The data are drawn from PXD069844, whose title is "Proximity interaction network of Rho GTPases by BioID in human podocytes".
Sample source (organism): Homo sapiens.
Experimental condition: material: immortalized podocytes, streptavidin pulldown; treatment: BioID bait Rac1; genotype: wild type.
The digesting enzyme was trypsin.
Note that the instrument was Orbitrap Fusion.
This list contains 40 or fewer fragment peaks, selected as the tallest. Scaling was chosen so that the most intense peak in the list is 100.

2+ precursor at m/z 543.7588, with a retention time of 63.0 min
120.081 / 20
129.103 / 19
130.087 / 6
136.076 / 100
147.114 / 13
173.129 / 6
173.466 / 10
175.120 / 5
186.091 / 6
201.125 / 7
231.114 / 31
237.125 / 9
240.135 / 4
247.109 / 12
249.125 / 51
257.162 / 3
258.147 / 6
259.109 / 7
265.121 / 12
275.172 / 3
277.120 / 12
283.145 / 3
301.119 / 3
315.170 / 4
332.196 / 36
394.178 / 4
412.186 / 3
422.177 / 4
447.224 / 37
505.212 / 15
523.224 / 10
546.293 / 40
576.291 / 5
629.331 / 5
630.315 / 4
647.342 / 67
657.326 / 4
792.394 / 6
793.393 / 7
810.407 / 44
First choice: EFYTVDGQK
Confidence: 99%
Mods: none
Molecular formula: C49H71N11O17
Precursor mass error: +0.1 ppm
Bonds covered: 7 of 8
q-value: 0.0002
Precursor neutral mass: 1085.503 Da
Fragment assignments:
F immonium	120.08
y1-H2O	129.10
y1-NH3	130.09
Y immonium	136.08
y1	147.11
internal TV-CO	173.13
internal GQ	186.09
internal TV	201.13
internal YT-CO	237.13
internal YT-H2O	247.11
a2	249.13
y2-H2O	257.16
y2-NH3	258.15
b2-H2O	259.11
internal YT	265.12
y2	275.17
b2	277.12
internal DGQ	301.12
y3-NH3	315.17
y3	332.20
b3-H2O	422.18
y4	447.22
b4-H2O	523.22
y5	546.29
y6-H2O	629.33
y6-NH3	630.32
y6	647.34
y7-H2O	792.39
y7	810.41